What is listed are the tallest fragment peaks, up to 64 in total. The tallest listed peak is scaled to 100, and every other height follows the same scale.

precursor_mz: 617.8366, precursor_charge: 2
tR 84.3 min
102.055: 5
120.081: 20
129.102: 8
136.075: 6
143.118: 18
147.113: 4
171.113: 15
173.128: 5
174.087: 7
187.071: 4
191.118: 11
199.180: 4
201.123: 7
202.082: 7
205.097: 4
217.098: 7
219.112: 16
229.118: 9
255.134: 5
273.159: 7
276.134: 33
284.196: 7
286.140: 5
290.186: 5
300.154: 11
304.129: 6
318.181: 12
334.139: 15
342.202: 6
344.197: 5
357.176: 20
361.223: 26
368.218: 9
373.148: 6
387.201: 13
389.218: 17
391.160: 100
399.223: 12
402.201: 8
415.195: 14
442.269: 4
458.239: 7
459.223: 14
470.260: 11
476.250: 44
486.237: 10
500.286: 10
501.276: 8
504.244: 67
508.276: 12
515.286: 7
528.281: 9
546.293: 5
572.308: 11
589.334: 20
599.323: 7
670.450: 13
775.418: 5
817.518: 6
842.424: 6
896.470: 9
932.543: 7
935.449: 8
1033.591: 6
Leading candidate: NSTDFPLLLSK
Confidence: 90%
Alternatives: nothing close
Modifications: none; Elemental formula: C56H91N13O18; Matched intensity: 10%; Neutral mass: 1233.659 Da; Order taken from the database: N1-S2, P6-S10
Marked peaks: 120.08 [immonium F], 670.45 [y_6+], 129.10 [y_1-H2O+], 932.54 [y_8+], 202.08 [b_2+], 174.09 [a_2+], 1033.59 [y_9+], 817.52 [y_7+], 147.11 [y_1+]

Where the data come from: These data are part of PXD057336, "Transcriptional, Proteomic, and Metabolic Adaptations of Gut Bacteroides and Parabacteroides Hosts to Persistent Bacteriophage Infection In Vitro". The protease used was trypsin. Data were collected with HCD fragmentation on Orbitrap Exploris 480.